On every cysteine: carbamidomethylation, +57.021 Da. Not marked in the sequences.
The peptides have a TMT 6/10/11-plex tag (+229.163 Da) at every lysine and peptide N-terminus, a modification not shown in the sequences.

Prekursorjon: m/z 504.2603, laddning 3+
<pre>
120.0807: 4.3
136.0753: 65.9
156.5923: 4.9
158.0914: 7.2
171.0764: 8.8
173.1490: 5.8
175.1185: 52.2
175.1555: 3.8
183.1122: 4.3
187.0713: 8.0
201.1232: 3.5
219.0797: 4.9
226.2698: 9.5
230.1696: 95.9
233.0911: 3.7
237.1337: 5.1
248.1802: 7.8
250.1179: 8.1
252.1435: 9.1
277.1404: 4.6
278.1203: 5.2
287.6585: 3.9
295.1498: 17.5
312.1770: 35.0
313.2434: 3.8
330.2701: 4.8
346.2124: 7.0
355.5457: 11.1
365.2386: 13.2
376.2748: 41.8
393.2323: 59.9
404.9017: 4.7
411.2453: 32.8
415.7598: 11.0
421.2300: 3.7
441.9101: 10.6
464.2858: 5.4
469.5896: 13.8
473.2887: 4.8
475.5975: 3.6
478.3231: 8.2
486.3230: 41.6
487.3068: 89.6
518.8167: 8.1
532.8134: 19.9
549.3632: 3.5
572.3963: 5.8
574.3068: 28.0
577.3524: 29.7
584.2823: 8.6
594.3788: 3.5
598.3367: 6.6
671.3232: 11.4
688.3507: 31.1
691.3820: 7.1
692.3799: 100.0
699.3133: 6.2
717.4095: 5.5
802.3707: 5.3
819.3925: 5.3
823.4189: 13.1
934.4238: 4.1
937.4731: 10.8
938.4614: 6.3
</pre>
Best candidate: YLADMNYVHR
Probability correct: 0.99
Calculated monoisotopic mass: 1509.7601 Da
Precursor error: -0.7 ppm
Share of listed intensity explained: 60%
Backbone bonds with an ion: 8 of 9
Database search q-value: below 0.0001
Protein's organism: Homo sapiens
Measured neutral mass: 1509.759 Da
Residues whose order the peaks leave open: L2-A3
Peak labels: 136.0753 is imm(Y) | 156.5923 is y2(2+) | 158.0914 is y1-17 | 175.1185 is y1 | 187.0713 is int. AD | 230.1696 is cleaved tag | 237.1337 is int. VH | 287.6585 is y4(2+) | 295.1498 is y2-17 | 312.1770 is y2 | 365.2386 is a1 | 393.2323 is b1 | 411.2453 is y3 | 478.3231 is a2 | 549.3632 is a3 | 574.3068 is y4 | 577.3524 is b3 | 671.3232 is y5-17 | 688.3507 is y5 | 692.3799 is b4 | 802.3707 is y6-17 | 819.3925 is y6 | 823.4189 is b5 | 934.4238 is y7

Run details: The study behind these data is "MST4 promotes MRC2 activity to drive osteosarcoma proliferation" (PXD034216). The sample under study is from Homo sapiens. Recorded for this sample: strain: SaOS-2; material: osteosarcoma cells; tmt mix: MST4 overexpression and empty vector control, three replicates each. Proteolytic enzyme: trypsin. MS2 spectra: HCD, acquired on Orbitrap Fusion.